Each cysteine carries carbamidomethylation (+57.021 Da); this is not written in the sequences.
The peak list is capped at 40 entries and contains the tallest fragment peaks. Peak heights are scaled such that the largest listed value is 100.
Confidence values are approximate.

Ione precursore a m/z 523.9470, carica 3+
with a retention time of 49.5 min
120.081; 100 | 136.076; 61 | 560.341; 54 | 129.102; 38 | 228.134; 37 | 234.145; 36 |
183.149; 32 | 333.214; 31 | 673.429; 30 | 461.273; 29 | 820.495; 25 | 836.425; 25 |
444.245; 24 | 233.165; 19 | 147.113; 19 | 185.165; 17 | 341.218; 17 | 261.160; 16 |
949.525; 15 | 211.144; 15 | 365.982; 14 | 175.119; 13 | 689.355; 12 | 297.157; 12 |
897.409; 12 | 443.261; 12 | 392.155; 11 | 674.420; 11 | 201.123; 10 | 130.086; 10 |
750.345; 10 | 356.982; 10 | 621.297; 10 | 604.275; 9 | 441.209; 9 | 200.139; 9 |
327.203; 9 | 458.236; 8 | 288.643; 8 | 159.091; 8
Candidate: TKNNYEFLVQVSK
Match confidence: 99%
PTMs: none
Calculated monoisotopic mass: 1568.8199 Da
Precursor error: -0.4 ppm
Bonds covered: 9 of 12
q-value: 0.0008
Taxon: Mycobacterium tuberculosis
Precursor neutral mass: 1568.819 Da
Order taken from the database: T1-N4
Assigned peaks:
  120.081 immonium F
  129.102 y1-H2O
  130.086 y1-NH3
  136.076 immonium Y
  147.113 y1
  200.139 int(VQ-CO)
  228.134 int(VQ)
  233.165 int(FL-CO)
  234.145 y2
  261.160 int(FL)
  327.203 int(VQV)
  333.214 y3
  341.218 int(LVQ)
  392.155 int(NNY)
  441.209 b4-NH3
  443.261 y4-H2O
  444.245 y4-NH3
  458.236 b4
  461.273 y4
  560.341 y5
  604.275 b5-NH3
  621.297 b5
  673.429 y6
  750.345 b6
  820.495 y7
  897.409 b7

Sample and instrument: The biological material was derived from Mycobacterium tuberculosis TBR27. Sample conditions: material: inner membrane domain fraction; medium: Middlebrook 7H9 with OADC. The protease used was trypsin. Data were collected on Q Exactive.